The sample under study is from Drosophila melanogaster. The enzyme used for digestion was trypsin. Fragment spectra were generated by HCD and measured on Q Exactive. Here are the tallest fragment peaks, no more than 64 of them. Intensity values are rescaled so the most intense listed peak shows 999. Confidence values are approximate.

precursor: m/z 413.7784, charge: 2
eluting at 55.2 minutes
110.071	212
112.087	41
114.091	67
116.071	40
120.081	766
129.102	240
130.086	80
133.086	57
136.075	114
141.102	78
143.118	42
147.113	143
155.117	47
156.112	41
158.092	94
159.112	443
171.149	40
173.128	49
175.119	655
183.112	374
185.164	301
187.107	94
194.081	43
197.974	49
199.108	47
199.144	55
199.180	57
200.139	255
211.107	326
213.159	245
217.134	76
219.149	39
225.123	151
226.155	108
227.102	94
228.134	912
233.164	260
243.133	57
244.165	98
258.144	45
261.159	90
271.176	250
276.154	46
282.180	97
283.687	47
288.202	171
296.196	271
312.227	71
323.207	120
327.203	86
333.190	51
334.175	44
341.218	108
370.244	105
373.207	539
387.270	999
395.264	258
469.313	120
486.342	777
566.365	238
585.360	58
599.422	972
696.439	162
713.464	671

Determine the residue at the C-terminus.
That is arginine (R).

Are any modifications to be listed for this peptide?
No.

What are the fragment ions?
m/z 175.12: y1
m/z 288.20: y2
m/z 387.27: y3
m/z 486.34: y4
m/z 599.42: y5
m/z 713.46: y6
m/z 228.13: b2
m/z 341.22: b3
m/z 158.09: y1-NH3
m/z 271.18: y2-NH3
m/z 370.24: y3-NH3
m/z 469.31: y4-NH3
m/z 696.44: y6-NH3
m/z 211.11: b2-NH3
m/z 323.21: b3-H2O
m/z 200.14: a2
m/z 171.15: int VV-CO
m/z 185.16: int LV-CO
m/z 199.14: int VV
m/z 213.16: int LV
m/z 312.23: int LVV
m/z 327.20: int NLV
m/z 112.09: immonium R-NH3

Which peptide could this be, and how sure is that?
1. LNLVVLR (confidence 99%)

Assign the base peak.
m/z 387.270 = y3; the last 3 residues (VLR), charge 1+.

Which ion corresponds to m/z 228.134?
mz=228.134; ion=b2; description=the first 2 residues (LN), charge 1+

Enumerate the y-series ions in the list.
y1, y2, y3, y4, y5 and y6.